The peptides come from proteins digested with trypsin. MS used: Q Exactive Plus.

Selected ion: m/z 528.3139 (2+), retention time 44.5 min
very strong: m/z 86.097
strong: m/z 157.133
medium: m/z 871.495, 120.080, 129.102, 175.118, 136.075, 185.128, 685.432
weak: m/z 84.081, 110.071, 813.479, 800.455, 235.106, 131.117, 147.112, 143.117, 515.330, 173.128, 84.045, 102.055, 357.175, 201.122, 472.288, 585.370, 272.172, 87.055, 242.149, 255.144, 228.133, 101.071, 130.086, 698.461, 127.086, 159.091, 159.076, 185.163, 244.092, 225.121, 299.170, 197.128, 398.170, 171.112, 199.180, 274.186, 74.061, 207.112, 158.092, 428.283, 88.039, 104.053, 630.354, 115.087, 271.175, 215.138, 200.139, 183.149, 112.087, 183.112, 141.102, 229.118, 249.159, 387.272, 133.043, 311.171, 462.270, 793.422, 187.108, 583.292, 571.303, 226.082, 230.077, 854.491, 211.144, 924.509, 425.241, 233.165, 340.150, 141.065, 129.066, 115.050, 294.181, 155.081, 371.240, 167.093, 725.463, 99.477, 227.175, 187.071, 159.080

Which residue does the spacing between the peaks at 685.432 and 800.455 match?
Difference 115.023, in line with aspartate (D) (residue mass 115.027).

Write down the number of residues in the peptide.
Length: 10 residues.

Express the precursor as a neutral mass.
Taking the proton mass 1.00728 off the m/z and then multiplying by 2 gives 1054.613 Da.

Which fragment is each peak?
immonium L/I 86.097 | a2 157.133 | y8 871.495 | y1 175.118 | b2 185.128 | y6 685.432 | y7 800.455 | int GI-CO 143.117 | y4 515.330 | immonium Q-NH3 84.045 | int IADG 357.175 | int IQ 242.149 | immonium Q 101.071 | int AD-CO 159.076 | int ADG 244.092 | int GIQ 299.170 | int GI 171.112 | y2 274.186 | y1-NH3 158.092 | immonium D 88.039 | immonium R-NH3 112.087 | y3 387.272 | int AD 187.071

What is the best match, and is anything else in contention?
AIADGIQLVR
P(correct): 0.99

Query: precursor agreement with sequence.
That is an error of -0.2 ppm, since the calculated m/z is 528.3140.

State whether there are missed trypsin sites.
The peptide contains none.

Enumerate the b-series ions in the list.
b2.